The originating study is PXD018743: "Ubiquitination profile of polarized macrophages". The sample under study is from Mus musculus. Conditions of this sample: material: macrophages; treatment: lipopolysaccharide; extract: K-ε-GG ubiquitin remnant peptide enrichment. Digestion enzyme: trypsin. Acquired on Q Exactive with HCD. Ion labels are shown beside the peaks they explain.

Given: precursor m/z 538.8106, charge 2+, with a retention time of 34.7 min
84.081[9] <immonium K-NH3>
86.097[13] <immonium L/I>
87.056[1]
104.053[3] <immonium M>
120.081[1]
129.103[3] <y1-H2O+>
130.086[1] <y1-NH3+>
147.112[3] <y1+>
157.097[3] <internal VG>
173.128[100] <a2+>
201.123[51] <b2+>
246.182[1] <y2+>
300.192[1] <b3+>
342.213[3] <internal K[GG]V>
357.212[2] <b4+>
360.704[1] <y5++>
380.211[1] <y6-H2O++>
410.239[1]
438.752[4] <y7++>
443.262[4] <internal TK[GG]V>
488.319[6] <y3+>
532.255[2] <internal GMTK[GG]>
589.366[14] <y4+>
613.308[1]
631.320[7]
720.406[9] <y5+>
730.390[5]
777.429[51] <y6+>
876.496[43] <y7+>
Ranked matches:
  SIVGMTK[GG]VK (99%)
Modified residues: a diglycine remnant of ubiquitin on K7 | Chemical formula: C46H85N13O14S | Calculated mass: 1075.6060 Da | Matched intensity: 95% | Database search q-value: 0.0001 | Source protein: Sorting nexin-2 (Snx2, Q9CWK8) | Neutral mass: 1075.607 Da